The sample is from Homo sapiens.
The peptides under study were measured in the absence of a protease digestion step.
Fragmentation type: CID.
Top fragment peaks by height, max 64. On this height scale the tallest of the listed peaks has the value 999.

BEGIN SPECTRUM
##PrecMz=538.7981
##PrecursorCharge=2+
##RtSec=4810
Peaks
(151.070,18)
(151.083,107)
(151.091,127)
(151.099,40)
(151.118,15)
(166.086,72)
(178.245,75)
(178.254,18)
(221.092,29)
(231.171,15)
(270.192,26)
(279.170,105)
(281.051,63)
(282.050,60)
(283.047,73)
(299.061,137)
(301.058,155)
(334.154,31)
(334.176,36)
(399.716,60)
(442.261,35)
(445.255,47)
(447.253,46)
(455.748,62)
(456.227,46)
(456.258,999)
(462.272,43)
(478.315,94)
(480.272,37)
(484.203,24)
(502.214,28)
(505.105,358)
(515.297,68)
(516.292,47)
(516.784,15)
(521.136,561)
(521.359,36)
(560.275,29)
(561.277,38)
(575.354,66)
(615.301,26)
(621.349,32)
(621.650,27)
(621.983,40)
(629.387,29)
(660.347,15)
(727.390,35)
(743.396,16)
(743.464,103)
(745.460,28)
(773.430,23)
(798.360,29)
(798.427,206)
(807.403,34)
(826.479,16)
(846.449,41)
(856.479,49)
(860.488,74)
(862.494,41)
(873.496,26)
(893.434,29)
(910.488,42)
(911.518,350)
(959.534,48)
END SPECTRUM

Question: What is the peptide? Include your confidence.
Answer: RLPSSWALF
Probability: 90%
Alternative assignments: none

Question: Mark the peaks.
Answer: 166.086 -> y1, 279.170 -> y2, 807.403 -> y7, 270.192 -> b2, 727.390 -> b6, 798.427 -> b7, 399.716 -> b7^2, 911.518 -> b8, 456.258 -> b8^2, 447.253 -> b8-H2O^2